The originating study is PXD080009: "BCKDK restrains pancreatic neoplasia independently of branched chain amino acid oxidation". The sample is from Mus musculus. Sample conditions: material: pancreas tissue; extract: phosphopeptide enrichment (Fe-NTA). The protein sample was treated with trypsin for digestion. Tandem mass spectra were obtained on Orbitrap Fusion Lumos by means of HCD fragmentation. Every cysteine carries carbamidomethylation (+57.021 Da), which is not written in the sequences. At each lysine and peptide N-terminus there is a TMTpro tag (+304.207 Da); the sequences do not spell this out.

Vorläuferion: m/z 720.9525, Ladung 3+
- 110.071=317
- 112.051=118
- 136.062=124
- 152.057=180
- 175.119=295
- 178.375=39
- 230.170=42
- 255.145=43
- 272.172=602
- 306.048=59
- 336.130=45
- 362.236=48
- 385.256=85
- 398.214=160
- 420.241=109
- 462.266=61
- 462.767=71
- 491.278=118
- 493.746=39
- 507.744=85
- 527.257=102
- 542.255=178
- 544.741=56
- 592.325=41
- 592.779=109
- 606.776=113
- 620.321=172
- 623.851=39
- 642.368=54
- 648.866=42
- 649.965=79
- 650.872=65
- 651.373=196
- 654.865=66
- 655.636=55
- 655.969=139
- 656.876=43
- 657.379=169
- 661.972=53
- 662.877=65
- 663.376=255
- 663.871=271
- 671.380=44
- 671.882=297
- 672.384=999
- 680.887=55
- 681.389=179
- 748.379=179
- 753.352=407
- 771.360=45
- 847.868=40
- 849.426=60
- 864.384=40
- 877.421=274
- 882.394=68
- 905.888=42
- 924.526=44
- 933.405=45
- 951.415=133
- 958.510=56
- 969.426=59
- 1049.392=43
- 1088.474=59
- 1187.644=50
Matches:
1. GEEQEHS[Phospho]EPEEGS[Phospho]PR (prob. 99%)
PTMs: phosphorylation on S7 and phosphorylation on S13
Chemical formula: C75[13C]7H128N22[15N]2O40P2
Calculated monoisotopic mass: 2159.8370 Da
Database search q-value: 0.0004
Protein match: G patch domain-containing protein 8 (Gpatch8, A2A6A1)
Position in protein: 1173-1187
Organism: Mus musculus
Ions assigned:
- 110.071=317 "imm. H"
- 112.051=118 "?"
- 136.062=124 "?"
- 152.057=180 "?"
- 175.119=295 "y1"
- 178.375=39 "?"
- 230.170=42 "?"
- 255.145=43 "y2-17"
- 272.172=602 "y2"
- 306.048=59 "?"
- 336.130=45 "?"
- 362.236=48 "b1"
- 385.256=85 "?"
- 398.214=160 "y4-98"
- 420.241=109 "?"
- 462.266=61 "?"
- 462.767=71 "?"
- 491.278=118 "b2"
- 493.746=39 "?"
- 507.744=85 "b6(2+)"
- 527.257=102 "y5-98"
- 542.255=178 "b7-98(2+)"
- 544.741=56 "?"
- 592.325=41 "a3"
- 592.779=109 "?"
- 606.776=113 "b8-98(2+)"
- 620.321=172 "b3"
- 623.851=39 "?"
- 642.368=54 "?"
- 648.866=42 "?"
- 649.965=79 "?"
- 650.872=65 "?"
- 651.373=196 "?"
- 654.865=66 "?"
- 655.636=55 "?"
- 655.969=139 "?"
- 656.876=43 "?"
- 657.379=169 "?"
- 661.972=53 "?"
- 662.877=65 "?"
- 663.376=255 "?"
- 663.871=271 "?"
- 671.380=44 "?"
- 671.882=297 "?"
- 672.384=999 "?"
- 680.887=55 "?"
- 681.389=179 "?"
- 748.379=179 "b4"
- 753.352=407 "y7-98"
- 771.360=45 "?"
- 847.868=40 "?"
- 849.426=60 "a5"
- 864.384=40 "?"
- 877.421=274 "b5"
- 882.394=68 "y8-98"
- 905.888=42 "?"
- 924.526=44 "?"
- 933.405=45 "?"
- 951.415=133 "?"
- 958.510=56 "?"
- 969.426=59 "?"
- 1049.392=43 "y9-98"
- 1088.474=59 "?"
- 1187.644=50 "?"